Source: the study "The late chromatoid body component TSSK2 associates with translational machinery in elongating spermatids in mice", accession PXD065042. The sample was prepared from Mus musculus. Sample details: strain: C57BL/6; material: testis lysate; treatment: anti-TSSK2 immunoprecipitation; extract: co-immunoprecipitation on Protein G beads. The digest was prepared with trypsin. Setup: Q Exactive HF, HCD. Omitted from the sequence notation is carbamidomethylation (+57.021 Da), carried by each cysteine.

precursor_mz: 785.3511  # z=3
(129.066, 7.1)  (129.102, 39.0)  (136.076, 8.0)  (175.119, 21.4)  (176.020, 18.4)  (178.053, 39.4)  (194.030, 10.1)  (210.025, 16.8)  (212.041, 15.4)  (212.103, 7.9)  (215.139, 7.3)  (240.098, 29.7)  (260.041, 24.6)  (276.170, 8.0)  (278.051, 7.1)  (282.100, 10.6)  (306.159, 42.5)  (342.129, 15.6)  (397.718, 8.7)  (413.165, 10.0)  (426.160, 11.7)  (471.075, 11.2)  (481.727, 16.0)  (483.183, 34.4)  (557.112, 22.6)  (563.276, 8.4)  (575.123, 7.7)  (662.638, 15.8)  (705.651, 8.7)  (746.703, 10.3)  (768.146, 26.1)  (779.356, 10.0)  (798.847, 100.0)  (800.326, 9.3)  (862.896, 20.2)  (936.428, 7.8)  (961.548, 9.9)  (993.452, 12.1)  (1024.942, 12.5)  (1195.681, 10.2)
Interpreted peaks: 798.85 y12^2, 306.16 y2, 483.18 b5, 240.10 b2, 175.12 y1, 862.90 y13^2, 481.73 y7^2, 662.64 y16^3, 1024.94 b17^2, 993.45 y16^2, 426.16 b4, 705.65 y17^3, 276.17 int FK, 136.08 imm. Y, 212.10 a2, 936.43 y14^2
Peptide call: (-17.03)-QQEGGFKPNYMENREQEMR
P(correct): 0.99
Alternative assignments: none close
Modified residues: cyclisation to pyroglutamate on the N-terminus | Precursor error: +4.2 ppm | Intensity explained: 50% | Protein match: Paraspeckle component 1 (Pspc1, Q8R326) | Taxon: Mus musculus | Neutral mass: 2353.031 Da | Residues the ladder does not order: Q1-Q2, P8-E12, N13-E17